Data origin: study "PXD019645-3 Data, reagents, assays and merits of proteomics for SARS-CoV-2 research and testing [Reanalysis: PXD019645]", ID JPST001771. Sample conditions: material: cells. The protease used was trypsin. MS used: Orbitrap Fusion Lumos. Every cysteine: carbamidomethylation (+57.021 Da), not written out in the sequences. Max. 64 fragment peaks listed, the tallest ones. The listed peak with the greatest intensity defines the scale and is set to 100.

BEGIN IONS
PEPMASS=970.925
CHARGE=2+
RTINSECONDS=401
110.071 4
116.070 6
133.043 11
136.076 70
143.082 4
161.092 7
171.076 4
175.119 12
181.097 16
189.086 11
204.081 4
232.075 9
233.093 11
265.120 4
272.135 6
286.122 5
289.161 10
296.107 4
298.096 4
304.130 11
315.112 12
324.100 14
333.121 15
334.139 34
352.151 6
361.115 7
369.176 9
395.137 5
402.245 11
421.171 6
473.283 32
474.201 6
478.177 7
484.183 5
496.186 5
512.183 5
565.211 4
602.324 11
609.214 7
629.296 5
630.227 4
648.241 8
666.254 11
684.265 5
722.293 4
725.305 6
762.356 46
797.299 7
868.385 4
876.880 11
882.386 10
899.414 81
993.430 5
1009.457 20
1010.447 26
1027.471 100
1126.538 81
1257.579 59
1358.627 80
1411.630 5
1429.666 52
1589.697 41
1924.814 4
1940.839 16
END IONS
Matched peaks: [(175.119, "y1 +R"), (289.161, "y2 +N"), (402.245, "y3 +L"), (473.283, "y4 +A"), (602.324, "y5 +E"), (762.356, "y6 +C"), (899.414, "y7 +H"), (1027.471, "y8 +Q"), (1126.538, "y9 +V"), (1257.579, "y10 +M"), (629.296, "y10++"), (1358.627, "y11 +T"), (1429.666, "y12 +A"), (1589.697, "y13 +C"), (876.880, "y14++ +Y"), (189.086, "b2 +ST"), (352.151, "b3 +Y"), (512.183, "b4 +C"), (684.265, "b6 +AT"), (272.135, "y2-NH3"), (882.386, "y7-NH3"), (1009.457, "y8-H2O"), (1010.447, "y8-NH3"), (171.076, "b2-H2O"), (334.139, "b3-H2O"), (565.211, "b5-H2O"), (666.254, "b6-H2O"), (797.299, "b7-H2O"), (161.092, "a2"), (484.183, "a4"), (1940.839, "parent"), (204.081, "CA-CO internal"), (232.075, "CA internal"), (233.093, "TM internal"), (265.120, "TY internal"), (286.122, "ATM-H2O internal"), (296.107, "YC-CO internal"), (298.096, "HC internal"), (304.130, "ATM internal"), (315.112, "CAT-H2O internal"), (324.100, "YC internal"), (333.121, "CAT internal"), (361.115, "CEA internal"), (395.137, "YCA internal"), (474.201, "CEAL internal"), (496.186, "TYCA internal"), (110.071, "imm H"), (133.043, "imm C(cam)"), (136.076, "imm Y")]
Hits: {"STYCATMVQHCEALNR": 0.99}
PTMs: only the fixed ones
Calculated monoisotopic mass: 1939.8339 Da
Matched intensity: 91%
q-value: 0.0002
Precursor neutral mass: 1939.835 Da